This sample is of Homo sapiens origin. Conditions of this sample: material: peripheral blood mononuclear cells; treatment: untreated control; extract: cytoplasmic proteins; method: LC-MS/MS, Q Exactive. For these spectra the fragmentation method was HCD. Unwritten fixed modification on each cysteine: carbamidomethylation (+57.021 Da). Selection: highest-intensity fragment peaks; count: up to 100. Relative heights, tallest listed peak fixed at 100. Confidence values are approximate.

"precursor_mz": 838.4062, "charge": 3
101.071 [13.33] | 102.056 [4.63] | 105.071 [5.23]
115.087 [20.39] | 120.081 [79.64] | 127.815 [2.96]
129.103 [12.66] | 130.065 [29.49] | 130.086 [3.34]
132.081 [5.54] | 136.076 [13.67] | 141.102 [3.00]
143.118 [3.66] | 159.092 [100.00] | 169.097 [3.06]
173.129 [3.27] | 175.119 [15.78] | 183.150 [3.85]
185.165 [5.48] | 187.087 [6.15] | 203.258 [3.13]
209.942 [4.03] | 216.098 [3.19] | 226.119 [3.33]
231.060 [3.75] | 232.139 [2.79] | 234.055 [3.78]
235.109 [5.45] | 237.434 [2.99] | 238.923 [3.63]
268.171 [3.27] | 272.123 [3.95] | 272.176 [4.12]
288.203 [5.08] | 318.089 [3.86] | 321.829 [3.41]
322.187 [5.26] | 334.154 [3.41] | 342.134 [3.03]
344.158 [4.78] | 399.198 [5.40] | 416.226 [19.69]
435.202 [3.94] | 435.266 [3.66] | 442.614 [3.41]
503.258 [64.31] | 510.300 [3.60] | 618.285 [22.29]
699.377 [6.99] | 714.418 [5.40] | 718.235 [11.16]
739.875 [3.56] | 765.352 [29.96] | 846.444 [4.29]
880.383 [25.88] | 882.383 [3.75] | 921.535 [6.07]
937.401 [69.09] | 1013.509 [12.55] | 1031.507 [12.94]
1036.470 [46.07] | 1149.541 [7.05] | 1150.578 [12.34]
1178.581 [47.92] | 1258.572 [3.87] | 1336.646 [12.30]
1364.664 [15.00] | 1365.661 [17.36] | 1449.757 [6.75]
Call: DDSFIRPVTFWIVGDFDSPSGR [high]
Molecular formula: C115H165N29O35
Calculated mass: 2512.2023 Da
Intensity explained: 69%
Source protein: UDP-glucose:glycoprotein glucosyltransferase 1 (UGGT1, Q9NYU2)
Residues: 754-775
Residues the ladder does not order: F4-T9, P19-S20
What each peak is: 175.119 y1, 232.139 y2, 416.226 y4, 503.258 y5, 618.285 y6, 765.352 y7, 880.383 y8, 937.401 y9, 1036.470 y10, 1149.541 y11, 231.060 b2, 318.089 b3, 1031.507 b9, 1178.581 b10, 1364.664 b11, 399.198 y4-17, 1013.509 b9-18, 235.109 SF internal, 272.123 VGD internal, 334.154 FW internal, 435.202 TFW internal, 120.081 imm F, 159.092 imm W, 1365.661 b11 isotope